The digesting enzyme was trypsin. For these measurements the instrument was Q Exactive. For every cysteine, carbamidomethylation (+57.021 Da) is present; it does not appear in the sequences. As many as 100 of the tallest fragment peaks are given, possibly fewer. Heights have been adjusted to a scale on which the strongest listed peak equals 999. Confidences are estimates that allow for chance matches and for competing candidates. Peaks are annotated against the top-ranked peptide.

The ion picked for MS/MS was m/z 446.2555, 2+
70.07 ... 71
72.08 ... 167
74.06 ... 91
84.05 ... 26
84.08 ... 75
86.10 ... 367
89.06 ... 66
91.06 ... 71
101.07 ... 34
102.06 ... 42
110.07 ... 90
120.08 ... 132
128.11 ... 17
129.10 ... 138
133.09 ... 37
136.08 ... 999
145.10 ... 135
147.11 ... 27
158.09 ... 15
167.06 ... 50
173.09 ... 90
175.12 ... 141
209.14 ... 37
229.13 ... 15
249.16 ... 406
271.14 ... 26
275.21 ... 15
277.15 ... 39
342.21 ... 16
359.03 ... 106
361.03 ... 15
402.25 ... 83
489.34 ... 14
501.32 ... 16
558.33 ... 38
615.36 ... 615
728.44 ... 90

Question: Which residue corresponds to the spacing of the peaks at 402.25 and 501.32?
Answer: Delta = 99.07; match: valine (V) (residue mass 99.07).

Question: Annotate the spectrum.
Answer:
175.12: y1
402.25: y4
501.32: y5
558.33: y6
615.36: y7
728.44: y8
277.15: b2
158.09: y1-NH3
229.13: y2-NH3
249.16: a2
271.14: internal GGVG
72.08: immonium V
86.10: immonium L/I
136.08: immonium Y

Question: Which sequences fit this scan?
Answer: YLGGVGVAR
Confidence: confident
Could also be: none found

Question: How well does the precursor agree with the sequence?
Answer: Since the calculated m/z is 446.2560, the error works out to -1.1 ppm.